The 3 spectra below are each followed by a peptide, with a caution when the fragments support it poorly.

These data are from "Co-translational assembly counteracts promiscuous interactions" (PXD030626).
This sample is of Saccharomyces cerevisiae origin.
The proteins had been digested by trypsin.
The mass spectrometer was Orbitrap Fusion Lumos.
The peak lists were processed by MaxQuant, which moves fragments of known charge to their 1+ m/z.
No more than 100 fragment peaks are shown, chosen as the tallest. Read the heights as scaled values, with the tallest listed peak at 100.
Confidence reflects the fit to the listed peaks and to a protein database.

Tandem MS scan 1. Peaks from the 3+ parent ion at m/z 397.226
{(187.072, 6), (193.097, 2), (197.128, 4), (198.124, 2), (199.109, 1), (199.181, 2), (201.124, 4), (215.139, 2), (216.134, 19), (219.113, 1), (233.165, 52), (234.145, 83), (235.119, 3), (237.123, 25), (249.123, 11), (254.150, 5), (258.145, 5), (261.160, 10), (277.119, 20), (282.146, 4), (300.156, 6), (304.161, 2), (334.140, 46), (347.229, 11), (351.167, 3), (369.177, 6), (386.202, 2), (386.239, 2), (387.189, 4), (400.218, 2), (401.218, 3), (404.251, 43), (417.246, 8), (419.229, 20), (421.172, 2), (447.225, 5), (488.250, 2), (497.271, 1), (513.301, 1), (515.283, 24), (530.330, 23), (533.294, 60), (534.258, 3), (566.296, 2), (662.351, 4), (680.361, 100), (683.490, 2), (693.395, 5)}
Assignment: none found

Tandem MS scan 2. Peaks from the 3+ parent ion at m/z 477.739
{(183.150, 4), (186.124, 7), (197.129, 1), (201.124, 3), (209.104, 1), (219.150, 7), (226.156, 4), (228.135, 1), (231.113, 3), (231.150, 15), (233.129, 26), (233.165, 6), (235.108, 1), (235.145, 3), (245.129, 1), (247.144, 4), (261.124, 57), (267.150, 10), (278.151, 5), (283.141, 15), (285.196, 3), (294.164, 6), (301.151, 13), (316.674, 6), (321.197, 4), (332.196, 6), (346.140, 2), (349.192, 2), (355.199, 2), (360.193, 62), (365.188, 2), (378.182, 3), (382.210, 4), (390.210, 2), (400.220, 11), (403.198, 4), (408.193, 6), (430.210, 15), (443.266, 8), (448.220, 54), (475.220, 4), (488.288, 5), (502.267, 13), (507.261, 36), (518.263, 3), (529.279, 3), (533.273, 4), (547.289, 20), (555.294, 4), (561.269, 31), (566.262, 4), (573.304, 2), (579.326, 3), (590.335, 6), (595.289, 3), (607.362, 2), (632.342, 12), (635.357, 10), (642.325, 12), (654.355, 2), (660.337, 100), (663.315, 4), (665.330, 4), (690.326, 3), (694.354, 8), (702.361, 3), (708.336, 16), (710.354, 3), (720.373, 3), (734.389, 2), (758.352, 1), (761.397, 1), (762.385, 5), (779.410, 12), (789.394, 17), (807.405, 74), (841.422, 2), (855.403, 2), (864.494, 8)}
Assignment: not identified

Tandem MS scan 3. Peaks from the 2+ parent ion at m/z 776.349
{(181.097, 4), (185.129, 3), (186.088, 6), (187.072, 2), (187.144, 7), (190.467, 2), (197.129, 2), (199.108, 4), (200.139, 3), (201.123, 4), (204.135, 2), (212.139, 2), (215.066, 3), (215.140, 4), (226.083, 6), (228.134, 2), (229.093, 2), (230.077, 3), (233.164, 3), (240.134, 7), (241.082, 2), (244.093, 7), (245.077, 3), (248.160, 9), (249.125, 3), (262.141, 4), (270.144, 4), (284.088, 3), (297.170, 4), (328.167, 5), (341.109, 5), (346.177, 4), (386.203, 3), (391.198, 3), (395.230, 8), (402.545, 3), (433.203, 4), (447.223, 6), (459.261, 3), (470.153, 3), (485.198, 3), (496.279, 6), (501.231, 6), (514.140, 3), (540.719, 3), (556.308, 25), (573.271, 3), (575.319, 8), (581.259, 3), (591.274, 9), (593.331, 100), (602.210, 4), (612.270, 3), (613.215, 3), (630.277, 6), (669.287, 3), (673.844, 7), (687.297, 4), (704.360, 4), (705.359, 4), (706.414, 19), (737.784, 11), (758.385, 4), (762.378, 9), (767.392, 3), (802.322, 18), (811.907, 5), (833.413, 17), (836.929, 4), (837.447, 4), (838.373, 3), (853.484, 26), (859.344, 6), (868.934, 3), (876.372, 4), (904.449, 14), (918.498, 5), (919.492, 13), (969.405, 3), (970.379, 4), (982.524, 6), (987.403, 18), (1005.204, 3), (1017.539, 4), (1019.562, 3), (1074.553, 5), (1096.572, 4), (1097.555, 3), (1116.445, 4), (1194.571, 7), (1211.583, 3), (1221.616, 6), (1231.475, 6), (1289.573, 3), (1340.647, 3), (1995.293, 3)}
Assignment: unidentified